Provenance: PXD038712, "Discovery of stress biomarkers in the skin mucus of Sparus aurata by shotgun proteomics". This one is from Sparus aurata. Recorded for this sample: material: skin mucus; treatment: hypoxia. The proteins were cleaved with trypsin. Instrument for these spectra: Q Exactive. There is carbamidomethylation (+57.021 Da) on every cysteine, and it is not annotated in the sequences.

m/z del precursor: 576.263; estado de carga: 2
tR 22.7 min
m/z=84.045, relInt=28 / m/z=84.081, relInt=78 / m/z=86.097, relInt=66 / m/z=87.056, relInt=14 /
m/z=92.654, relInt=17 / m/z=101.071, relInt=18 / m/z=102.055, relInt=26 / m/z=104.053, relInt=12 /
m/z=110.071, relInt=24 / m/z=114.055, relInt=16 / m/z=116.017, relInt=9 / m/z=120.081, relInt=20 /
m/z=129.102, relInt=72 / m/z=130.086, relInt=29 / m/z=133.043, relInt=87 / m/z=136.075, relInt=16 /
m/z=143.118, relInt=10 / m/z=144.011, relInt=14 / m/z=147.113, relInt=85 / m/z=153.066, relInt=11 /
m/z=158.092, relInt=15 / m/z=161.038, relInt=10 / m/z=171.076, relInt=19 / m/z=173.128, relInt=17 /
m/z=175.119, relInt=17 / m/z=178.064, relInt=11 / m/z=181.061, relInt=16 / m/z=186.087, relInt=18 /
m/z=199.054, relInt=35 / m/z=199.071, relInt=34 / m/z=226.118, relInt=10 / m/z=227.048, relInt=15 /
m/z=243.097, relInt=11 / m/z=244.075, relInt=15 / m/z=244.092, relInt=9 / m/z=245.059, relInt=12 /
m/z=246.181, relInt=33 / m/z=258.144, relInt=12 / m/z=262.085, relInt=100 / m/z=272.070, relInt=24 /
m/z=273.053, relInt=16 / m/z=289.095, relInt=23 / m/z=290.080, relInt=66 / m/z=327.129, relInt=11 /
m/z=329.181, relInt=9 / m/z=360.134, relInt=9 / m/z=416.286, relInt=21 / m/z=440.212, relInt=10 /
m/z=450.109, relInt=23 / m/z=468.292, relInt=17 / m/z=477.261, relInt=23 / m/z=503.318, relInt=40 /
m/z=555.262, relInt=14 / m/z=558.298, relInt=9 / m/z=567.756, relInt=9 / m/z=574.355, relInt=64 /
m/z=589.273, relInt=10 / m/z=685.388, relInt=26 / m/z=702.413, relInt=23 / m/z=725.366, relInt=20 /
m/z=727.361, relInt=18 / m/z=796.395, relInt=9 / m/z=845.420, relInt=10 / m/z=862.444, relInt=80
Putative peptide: CECQASGLVK [almost certain]
Calculated mass: 1150.5111 Da | Intensity explained: 64% | Protein match: Fc gamma binding protein (FCGBP, A0A671TVG4) | Taxon: Sparus aurata | Order not fixed by the main ion series: C1-E2, G7-L8
Ions assigned:
m/z=84.045, relInt=28, assignment=imm E-H2O / m/z=84.081, relInt=78, assignment=imm K-NH3 / m/z=86.097, relInt=66, assignment=imm L/I / m/z=87.056, relInt=14, assignment=unassigned /
m/z=92.654, relInt=17, assignment=unassigned / m/z=101.071, relInt=18, assignment=imm Q / m/z=102.055, relInt=26, assignment=imm E / m/z=104.053, relInt=12, assignment=unassigned /
m/z=110.071, relInt=24, assignment=unassigned / m/z=114.055, relInt=16, assignment=unassigned / m/z=116.017, relInt=9, assignment=unassigned / m/z=120.081, relInt=20, assignment=unassigned /
m/z=129.102, relInt=72, assignment=y1-H2O / m/z=130.086, relInt=29, assignment=y1-NH3 / m/z=133.043, relInt=87, assignment=a1 / m/z=136.075, relInt=16, assignment=unassigned /
m/z=143.118, relInt=10, assignment=unassigned / m/z=144.011, relInt=14, assignment=unassigned / m/z=147.113, relInt=85, assignment=y1 / m/z=153.066, relInt=11, assignment=unassigned /
m/z=158.092, relInt=15, assignment=unassigned / m/z=161.038, relInt=10, assignment=unassigned / m/z=171.076, relInt=19, assignment=unassigned / m/z=173.128, relInt=17, assignment=unassigned /
m/z=175.119, relInt=17, assignment=unassigned / m/z=178.064, relInt=11, assignment=unassigned / m/z=181.061, relInt=16, assignment=unassigned / m/z=186.087, relInt=18, assignment=unassigned /
m/z=199.054, relInt=35, assignment=unassigned / m/z=199.071, relInt=34, assignment=unassigned / m/z=226.118, relInt=10, assignment=unassigned / m/z=227.048, relInt=15, assignment=unassigned /
m/z=243.097, relInt=11, assignment=unassigned / m/z=244.075, relInt=15, assignment=unassigned / m/z=244.092, relInt=9, assignment=unassigned / m/z=245.059, relInt=12, assignment=unassigned /
m/z=246.181, relInt=33, assignment=y2 / m/z=258.144, relInt=12, assignment=internal SGL / m/z=262.085, relInt=100, assignment=a2 / m/z=272.070, relInt=24, assignment=b2-H2O /
m/z=273.053, relInt=16, assignment=unassigned / m/z=289.095, relInt=23, assignment=internal CQ / m/z=290.080, relInt=66, assignment=b2 / m/z=327.129, relInt=11, assignment=unassigned /
m/z=329.181, relInt=9, assignment=internal ASGL / m/z=360.134, relInt=9, assignment=internal CQA / m/z=416.286, relInt=21, assignment=y4 / m/z=440.212, relInt=10, assignment=unassigned /
m/z=450.109, relInt=23, assignment=b3 / m/z=468.292, relInt=17, assignment=unassigned / m/z=477.261, relInt=23, assignment=unassigned / m/z=503.318, relInt=40, assignment=y5 /
m/z=555.262, relInt=14, assignment=unassigned / m/z=558.298, relInt=9, assignment=unassigned / m/z=567.756, relInt=9, assignment=unassigned / m/z=574.355, relInt=64, assignment=y6 /
m/z=589.273, relInt=10, assignment=unassigned / m/z=685.388, relInt=26, assignment=y7-NH3 / m/z=702.413, relInt=23, assignment=y7 / m/z=725.366, relInt=20, assignment=unassigned /
m/z=727.361, relInt=18, assignment=unassigned / m/z=796.395, relInt=9, assignment=unassigned / m/z=845.420, relInt=10, assignment=y8-NH3 / m/z=862.444, relInt=80, assignment=y8